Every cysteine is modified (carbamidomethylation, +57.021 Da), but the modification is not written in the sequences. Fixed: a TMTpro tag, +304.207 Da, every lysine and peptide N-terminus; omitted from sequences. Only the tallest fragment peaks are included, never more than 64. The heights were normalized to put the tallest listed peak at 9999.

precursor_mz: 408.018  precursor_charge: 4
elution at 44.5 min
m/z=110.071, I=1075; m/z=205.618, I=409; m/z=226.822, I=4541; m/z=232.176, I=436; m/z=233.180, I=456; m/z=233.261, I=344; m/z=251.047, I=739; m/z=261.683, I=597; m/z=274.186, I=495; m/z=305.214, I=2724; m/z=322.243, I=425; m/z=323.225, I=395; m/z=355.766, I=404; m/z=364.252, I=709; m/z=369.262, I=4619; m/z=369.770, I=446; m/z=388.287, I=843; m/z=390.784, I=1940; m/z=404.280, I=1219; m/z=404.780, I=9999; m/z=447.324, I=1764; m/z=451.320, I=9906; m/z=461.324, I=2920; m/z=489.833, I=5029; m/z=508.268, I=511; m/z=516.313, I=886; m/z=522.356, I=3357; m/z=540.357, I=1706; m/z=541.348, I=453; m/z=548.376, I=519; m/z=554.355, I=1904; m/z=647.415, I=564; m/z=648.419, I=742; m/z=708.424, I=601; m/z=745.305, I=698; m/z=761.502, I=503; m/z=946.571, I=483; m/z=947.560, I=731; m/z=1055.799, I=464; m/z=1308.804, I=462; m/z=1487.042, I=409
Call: KAIGEAK 0.99
Calculated mass: 1628.0443 Da
Bonds covered: 6 of 6
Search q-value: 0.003
Neutral mass: 1628.043 Da
Stretches of unproven order: none
Peaks accounted for: 451.320 (y1+); 522.356 (y2+); 261.683 (y2++); 708.424 (y4+); 369.262 (b1++); 404.780 (b2++); 461.324 (b3++); 489.833 (b4++); 554.355 (b5++); 305.214 (cleaved tag)

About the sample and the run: The proteins underwent trypsin digestion. Instrument for these spectra: Orbitrap Fusion Lumos.